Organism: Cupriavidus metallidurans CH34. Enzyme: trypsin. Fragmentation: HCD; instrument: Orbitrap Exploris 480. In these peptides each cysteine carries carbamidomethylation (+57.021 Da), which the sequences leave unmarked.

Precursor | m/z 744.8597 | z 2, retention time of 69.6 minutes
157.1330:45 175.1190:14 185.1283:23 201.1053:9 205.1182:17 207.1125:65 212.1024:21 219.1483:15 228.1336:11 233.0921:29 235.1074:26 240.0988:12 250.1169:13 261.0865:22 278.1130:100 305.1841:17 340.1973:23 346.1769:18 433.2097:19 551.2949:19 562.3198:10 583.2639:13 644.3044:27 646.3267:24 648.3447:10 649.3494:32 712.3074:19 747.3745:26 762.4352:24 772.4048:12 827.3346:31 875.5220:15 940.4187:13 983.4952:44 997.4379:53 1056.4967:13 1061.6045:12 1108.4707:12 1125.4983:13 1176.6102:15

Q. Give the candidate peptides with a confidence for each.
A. YNLDPNKPNPMSV (firm)

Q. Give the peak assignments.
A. 205.1182 is y2 | 433.2097 is y4 | 644.3044 is y6 | 772.4048 is y7 | 983.4952 is y9 | 278.1130 is b2 | 1056.4967 is b9 | 261.0865 is b2-17 | 250.1169 is a2 | 340.1973 is PNK internal | 551.2949 is PNKPN internal | 648.3447 is PNKPNP internal
Further peaks fit a co-eluting peptide: SFEQGLDETCFR (2+), giving 175.1190 is y1 | 235.1074 is b2 | 583.2639 is y4 | 712.3074 is y5 | 827.3346 is y6 | 940.4187 is y7 | 997.4379 is y8 | 1125.4983 is y9